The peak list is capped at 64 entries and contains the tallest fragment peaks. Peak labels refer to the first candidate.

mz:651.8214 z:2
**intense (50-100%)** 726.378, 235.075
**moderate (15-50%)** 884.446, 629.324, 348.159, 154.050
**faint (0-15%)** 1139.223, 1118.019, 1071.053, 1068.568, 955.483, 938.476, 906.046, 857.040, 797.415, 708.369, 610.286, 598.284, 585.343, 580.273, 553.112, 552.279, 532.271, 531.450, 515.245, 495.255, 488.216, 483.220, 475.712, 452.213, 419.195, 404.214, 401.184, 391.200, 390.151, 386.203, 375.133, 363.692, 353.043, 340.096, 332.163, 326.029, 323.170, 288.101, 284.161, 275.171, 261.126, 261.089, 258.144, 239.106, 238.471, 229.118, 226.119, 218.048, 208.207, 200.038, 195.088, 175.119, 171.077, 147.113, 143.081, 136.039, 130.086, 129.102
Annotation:
147.113 → y1 +K
275.171 → y2 +Q
404.214 → y3 +E
532.271 → y4 +Q
629.324 → y5 +P
726.378 → y6 +P
363.692 → y6(2+)
797.415 → y7 +A
884.446 → y8 +S
955.483 → y9 +A
1068.568 → y10 +L
235.075 → b2 +SM[Oxidation]
348.159 → b3 +L
419.195 → b4 +A
129.102 → y1-H2O
130.086 → y1-NH3
258.144 → y2-NH3
386.203 → y3-H2O
515.245 → y4-NH3
708.369 → y6-H2O
171.077 → b2-CH4SO
284.161 → b3-CH4SO
401.184 → b4-H2O
488.216 → b5-H2O
391.200 → a4
226.119 → int(PQ)
261.126 → int(M[Oxidation]L)
323.170 → int(PPQ)
332.163 → int(M[Oxidation]LA)
452.213 → int(PPQE)
483.220 → int(PQEQ)
580.273 → int(PPQEQ)
Candidate: SM[Oxidation]LASAPPQEQK (99%)
PTMs: oxidation on M2 | Elemental formula: C54H91N15O20S | Share of listed intensity explained: 73% | Backbone bonds with an ion: 10 of 11 | From protein: Polyadenylate-binding protein 1 (PABPC1, P11940) | Residues: 548-559 | Species: Homo sapiens | Measured neutral mass: 1301.628 Da | Order not shown by the fragments: S1-M2

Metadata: The origin of the sample is Homo sapiens. The sample: clinical group: histologically normal; time: fetal; material: liver; extract: basic reversed-phase peptide fractionation; method: basic reversed-phase fractionation, LTQ Orbitrap Elite; fraction: 24. Fragmentation | HCD.